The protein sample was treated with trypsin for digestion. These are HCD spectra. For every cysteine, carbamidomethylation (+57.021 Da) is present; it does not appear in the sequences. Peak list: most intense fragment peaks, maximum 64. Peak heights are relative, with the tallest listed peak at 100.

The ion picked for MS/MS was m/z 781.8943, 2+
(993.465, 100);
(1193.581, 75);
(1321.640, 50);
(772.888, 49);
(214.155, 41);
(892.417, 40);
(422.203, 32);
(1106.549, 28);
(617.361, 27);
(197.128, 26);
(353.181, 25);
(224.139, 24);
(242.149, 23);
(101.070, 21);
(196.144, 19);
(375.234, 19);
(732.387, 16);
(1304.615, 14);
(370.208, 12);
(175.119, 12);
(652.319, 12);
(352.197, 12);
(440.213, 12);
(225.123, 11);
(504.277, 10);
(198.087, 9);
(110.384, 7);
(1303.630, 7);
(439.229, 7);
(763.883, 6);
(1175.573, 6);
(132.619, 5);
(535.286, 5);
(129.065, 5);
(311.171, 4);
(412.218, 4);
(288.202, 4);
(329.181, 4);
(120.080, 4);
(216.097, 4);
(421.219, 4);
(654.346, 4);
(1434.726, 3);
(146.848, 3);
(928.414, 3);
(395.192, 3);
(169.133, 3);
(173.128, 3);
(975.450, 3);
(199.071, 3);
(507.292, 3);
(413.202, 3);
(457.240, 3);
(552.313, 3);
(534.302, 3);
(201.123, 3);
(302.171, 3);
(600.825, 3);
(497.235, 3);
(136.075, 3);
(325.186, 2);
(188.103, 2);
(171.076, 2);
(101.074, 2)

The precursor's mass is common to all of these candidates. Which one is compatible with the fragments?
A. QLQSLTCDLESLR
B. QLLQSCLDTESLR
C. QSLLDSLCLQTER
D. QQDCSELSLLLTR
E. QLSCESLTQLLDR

Candidate A. Count the b and y ions that match: 16 for A, 9 for B, 4 for C, 2 for D and 5 for E.

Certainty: near certain
Fragment matches: 101.07 a1+, 173.13 internal-SL-CO, 175.12 y1+, 188.10 internal-QS-CO, 198.09 internal-QS-H2O, 201.12 internal-SL, 214.16 a2+, 216.10 internal-QS, 224.14 b2-H2O+, 225.12 b2-NH3+, 242.15 b2+, 288.20 y2+, 302.17 internal-SLT, 311.17 internal-LQS-H2O, 329.18 internal-LQS, 352.20 b3-H2O+, 353.18 b3-NH3+, 370.21 b3+, 375.23 y3+, 439.23 b4-H2O+, 440.21 b4-NH3+, 457.24 b4+, 497.24 y8++, 504.28 y4+, 552.31 b5-H2O+, 617.36 y5+, 652.32 y11-H2O++, 654.35 b6-NH3+, 732.39 y6+, 772.89 parent-H2O++, 892.42 y7+, 928.41 b8-H2O+, 975.45 y8-H2O+, 993.47 y8+, 1106.55 y9+, 1175.57 y10-H2O+, 1193.58 y10+, 1303.63 y11-H2O+, 1304.62 y11-NH3+, 1321.64 y11+, 1434.73 y12+